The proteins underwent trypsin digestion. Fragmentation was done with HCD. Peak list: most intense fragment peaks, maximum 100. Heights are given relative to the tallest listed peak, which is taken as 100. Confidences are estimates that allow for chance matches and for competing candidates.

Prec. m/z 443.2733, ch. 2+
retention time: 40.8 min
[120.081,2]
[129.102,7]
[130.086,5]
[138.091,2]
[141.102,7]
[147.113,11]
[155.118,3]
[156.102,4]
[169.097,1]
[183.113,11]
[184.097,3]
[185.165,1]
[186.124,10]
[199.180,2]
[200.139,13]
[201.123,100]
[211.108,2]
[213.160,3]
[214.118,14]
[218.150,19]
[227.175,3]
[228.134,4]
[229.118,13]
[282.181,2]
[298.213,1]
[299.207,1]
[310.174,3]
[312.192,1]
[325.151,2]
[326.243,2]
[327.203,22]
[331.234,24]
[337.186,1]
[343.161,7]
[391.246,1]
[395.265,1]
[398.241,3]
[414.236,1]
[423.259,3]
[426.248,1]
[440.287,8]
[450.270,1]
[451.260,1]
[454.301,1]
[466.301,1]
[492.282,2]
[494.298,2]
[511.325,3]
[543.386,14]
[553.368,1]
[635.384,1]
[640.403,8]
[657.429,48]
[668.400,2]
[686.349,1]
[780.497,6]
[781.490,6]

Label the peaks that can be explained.
147.113 -> y1 +K | 218.150 -> y2 +A | 331.234 -> y3 +L | 543.386 -> y5 +VI | 657.429 -> y6 +N | 229.118 -> b2 +N[+0.9840]L | 343.161 -> b3 +N | 668.400 -> b6 +VIL | 129.102 -> y1-H2O | 130.086 -> y1-NH3 | 200.139 -> y2-H2O | 640.403 -> y6-NH3 | 211.108 -> b2-H2O | 325.151 -> b3-H2O | 201.123 -> a2 | 185.165 -> internal VI-CO | 186.124 -> internal NV-CO | 199.180 -> internal IL-CO | 213.160 -> internal VI | 214.118 -> internal NV | 227.175 -> internal IL | 228.134 -> internal LN | 298.213 -> internal ILA | 326.243 -> internal VIL | 327.203 -> internal LNV | 440.287 -> internal LNVI

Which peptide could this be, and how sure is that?
1. N[+0.9840]LNVILAK, 99%